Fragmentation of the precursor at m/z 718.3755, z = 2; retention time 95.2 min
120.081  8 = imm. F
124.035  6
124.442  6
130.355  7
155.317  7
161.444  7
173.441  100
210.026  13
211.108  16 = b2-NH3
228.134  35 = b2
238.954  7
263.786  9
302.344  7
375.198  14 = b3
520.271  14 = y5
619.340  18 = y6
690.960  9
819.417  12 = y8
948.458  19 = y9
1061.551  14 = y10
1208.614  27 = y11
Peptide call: VQFLEEAVTSANK
Probability correct: 99%
Next best: nothing close
PTMs: none | Chemical formula: C63H102N16O22 | Precursor error: +0.7 ppm | Share of listed intensity explained: 50% | Backbone bonds with an ion: 6 of 12 | Measured neutral mass: 1434.736 Da

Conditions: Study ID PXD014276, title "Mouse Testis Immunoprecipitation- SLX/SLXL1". Sample origin: Mus musculus. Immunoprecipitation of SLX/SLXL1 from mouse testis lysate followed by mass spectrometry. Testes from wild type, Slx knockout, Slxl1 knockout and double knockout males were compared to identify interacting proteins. Recorded for this sample: material: testis lysate; treatment: SLX/SLXL1 antibody immunoprecipitation. Digestion of the proteins employed trypsin. Fragment ions were generated by HCD.